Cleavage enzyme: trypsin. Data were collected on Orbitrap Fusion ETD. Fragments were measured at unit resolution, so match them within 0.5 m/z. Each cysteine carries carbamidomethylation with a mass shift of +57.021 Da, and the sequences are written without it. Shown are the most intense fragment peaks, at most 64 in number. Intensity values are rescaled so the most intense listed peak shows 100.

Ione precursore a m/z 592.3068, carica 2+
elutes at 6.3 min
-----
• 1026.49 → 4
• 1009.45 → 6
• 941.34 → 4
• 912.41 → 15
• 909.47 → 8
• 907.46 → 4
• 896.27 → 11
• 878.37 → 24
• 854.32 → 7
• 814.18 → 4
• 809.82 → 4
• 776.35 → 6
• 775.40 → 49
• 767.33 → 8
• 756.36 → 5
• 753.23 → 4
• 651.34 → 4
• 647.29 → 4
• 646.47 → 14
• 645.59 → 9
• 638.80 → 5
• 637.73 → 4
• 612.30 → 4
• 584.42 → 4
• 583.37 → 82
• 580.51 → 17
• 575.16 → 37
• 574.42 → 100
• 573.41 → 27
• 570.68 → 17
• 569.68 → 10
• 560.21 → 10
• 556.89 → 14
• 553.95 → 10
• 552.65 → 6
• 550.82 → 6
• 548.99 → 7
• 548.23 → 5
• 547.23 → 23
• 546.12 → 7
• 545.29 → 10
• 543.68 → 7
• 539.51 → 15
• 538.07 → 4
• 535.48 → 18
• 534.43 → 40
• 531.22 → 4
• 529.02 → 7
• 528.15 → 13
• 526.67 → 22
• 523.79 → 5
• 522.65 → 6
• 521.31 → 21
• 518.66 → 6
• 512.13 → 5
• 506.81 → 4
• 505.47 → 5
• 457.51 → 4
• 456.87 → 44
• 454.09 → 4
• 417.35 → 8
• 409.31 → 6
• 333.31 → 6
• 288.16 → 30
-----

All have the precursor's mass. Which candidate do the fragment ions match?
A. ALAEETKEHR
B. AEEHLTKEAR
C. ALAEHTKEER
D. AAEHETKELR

Chosen: D (AAEHETKELR).

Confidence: firm, 99%
Fragment ions: p-18^2+ = 583.37, y6 = 775.40, y7^2+ = 456.87, y2 = 288.16, b8-18 = 878.37, y8^2+ = 521.31, y7 = 912.41, y5 = 646.47, y9^2+ = 556.89, b8 = 896.27, y4 = 545.29, y3 = 417.35, b7 = 767.33, b9 = 1009.45, y6 isotope = 776.35, y5 isotope = 647.29